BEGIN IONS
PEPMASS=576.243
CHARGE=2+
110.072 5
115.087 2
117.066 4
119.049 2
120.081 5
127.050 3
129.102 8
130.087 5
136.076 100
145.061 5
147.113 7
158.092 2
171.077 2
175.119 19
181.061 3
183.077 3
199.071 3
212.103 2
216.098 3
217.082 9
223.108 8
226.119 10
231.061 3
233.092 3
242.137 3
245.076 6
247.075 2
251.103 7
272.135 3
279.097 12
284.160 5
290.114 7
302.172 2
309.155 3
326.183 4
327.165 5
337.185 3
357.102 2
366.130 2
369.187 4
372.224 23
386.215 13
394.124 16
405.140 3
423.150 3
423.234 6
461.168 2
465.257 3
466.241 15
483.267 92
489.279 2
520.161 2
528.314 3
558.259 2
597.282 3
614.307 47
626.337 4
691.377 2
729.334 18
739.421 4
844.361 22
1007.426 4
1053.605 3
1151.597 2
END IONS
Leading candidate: GSYDDMPPNR, high, 99%
Calculated monoisotopic mass: 1150.4713 Da | Order taken from the database: G1-S2, P8-N9
Peaks accounted for: 117.07 (a(2)+), 127.05 (b(2)-H2O+), 136.08 (Y immonium), 145.06 (b(2)+), 158.09 (y(1)-NH3+), 175.12 (y(1)+), 212.10 (int(PN)), 223.11 (int(SY-CO)), 231.06 (int(DD)), 233.09 (int(SY-H2O)), 247.08 (int(DM)), 251.10 (int(SY)), 272.14 (y(2)-NH3+), 279.10 (int(YD)), 290.11 (b(3)-H2O+), 309.16 (int(PPN)), 366.13 (int(SYD)), 369.19 (y(3)-NH3+), 386.22 (y(3)+), 394.12 (int(YDD)), 405.14 (b(4)-H2O+), 423.15 (b(4)+), 465.26 (y(4)-H2O+), 466.24 (y(4)-NH3+), 483.27 (y(4)+), 597.28 (y(5)-NH3+), 614.31 (y(5)+), 729.33 (y(6)+), 844.36 (y(7)+), 1007.43 (y(8)+)

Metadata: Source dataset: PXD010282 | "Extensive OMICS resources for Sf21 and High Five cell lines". Species in the dataset: Spodoptera frugiperda and Trichoplusia ni. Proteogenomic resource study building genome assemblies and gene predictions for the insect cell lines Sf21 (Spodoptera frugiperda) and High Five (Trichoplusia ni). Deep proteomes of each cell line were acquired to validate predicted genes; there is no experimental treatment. The sample: strain: Sf21; material: cells; extract: tryptic peptides, high pH reversed-phase prefractionated; method: MaxQuant Andromeda peak list, HCD FTMS. Enzyme: trypsin. Multiply charged fragments may be listed at their singly charged m/z, since the data were charge-deconvoluted.